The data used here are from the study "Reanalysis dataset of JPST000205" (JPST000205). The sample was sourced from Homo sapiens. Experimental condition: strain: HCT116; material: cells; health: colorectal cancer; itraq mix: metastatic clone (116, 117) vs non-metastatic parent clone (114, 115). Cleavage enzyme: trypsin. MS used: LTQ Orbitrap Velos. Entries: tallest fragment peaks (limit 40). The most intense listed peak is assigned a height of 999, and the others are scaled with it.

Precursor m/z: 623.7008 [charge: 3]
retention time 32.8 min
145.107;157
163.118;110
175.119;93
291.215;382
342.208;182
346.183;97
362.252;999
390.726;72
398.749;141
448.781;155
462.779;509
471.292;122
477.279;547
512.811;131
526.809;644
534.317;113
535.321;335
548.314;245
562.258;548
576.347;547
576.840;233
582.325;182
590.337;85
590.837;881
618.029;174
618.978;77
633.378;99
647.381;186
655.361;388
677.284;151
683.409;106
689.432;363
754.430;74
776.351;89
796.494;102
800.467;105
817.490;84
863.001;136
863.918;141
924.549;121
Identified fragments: 291.215 = y1 +K(itraq4); 362.252 = y2 +A; 477.279 = y3 +D; 576.347 = y4 +V; 689.432 = y5 +L; 817.490 = y6 +Q; 683.409 = b3 +(itraq4)-HK(itraq4)E; 342.208 = b3^2; 796.494 = b4 +L; 398.749 = b4^2; 924.549 = b5 +Q; 462.779 = b5^2; 526.809 = b6^2 +Q; 590.837 = b7^2 +Q; 647.381 = b8^2 +L; 754.430 = b10^2 +VD; 800.467 = y6-17; 582.325 = b7-17^2; 618.029 = precursor-17^3; 145.107 = intact tag
Candidate: (itraq4)-HK(itraq4)ELQQQLVDAK(itraq4)
Certainty: 99%
PTMs: an iTRAQ 4-plex tag on the N-terminus, an iTRAQ 4-plex tag on K2 and an iTRAQ 4-plex tag on K12; Elemental formula: C74[13C]9H141N22[15N]3O23; Monoisotopic mass: 1868.0845 Da; Precursor error: -2.1 ppm; Explained intensity: 65%; Backbone bonds with an ion: 9 of 11; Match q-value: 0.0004; Precursor neutral mass: 1868.081 Da